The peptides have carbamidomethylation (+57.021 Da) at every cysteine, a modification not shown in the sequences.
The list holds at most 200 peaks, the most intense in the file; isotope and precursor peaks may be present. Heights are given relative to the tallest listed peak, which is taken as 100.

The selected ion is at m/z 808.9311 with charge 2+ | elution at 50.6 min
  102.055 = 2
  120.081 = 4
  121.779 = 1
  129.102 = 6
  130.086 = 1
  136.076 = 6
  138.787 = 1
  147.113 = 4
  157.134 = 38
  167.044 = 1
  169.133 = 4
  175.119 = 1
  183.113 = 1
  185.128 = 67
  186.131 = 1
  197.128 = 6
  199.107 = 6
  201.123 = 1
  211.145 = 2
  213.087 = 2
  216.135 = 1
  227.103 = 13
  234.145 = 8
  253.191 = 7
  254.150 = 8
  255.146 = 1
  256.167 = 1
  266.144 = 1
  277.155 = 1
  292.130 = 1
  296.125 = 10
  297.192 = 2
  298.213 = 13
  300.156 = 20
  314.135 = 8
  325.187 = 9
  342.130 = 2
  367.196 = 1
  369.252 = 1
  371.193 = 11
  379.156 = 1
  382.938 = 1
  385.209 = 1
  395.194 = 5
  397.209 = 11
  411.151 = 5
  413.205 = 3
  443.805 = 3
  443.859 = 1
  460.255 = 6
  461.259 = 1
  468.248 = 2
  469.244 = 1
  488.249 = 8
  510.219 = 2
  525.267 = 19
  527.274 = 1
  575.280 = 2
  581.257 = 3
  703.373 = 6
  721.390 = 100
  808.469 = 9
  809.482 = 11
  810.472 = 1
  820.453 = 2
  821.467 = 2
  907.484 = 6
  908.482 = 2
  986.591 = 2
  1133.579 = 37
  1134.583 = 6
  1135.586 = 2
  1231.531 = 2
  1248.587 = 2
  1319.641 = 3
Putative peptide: IAIADPESVPVGAYSK
Posterior probability: 99%
Runners-up: none found
Chemical formula: C73H117N17O24
Calculated monoisotopic mass: 1615.8457 Da
Explained intensity: 84%
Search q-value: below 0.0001
Neutral mass: 1615.848 Da
Ions assigned:
147.113  y1
234.145  y2
397.209  y3
468.248  y4
525.267  y5
721.390  y7
820.453  y8
907.484  y9
1133.579  y11
1248.587  y12
1319.641  y13
185.128  b2
298.213  b3
369.252  b4
129.102  y1-H2O
130.086  y1-NH3
216.135  y2-H2O
703.373  y7-H2O
157.134  a2
169.133  int. VP-CO
197.128  int. VP
199.107  int. PE-CO
213.087  int. DP
227.103  int. PE
254.150  int. PVG
256.167  int. AIA
292.130  int. GAY
296.125  int. PES-H2O
300.156  int. IAD
314.135  int. PES
325.187  int. PVGA
342.130  int. DPE
371.193  int. AIAD
413.205  int. PESV
488.249  int. PVGAY
575.280  int. PVGAYS
102.055  imm(E)
136.076  imm(Y)
186.131  b2 isotope
908.482  y9 isotope
1134.583  y11 isotope
1135.586  y11 2nd isotope

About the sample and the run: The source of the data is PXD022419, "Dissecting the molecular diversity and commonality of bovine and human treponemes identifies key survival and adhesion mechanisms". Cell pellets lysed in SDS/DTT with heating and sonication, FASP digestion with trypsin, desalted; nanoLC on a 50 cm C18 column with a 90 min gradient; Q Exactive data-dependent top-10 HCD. Sample conditions: material: cell pellet. Cleavage enzyme: trypsin. Mass spectrometer used: Q Exactive.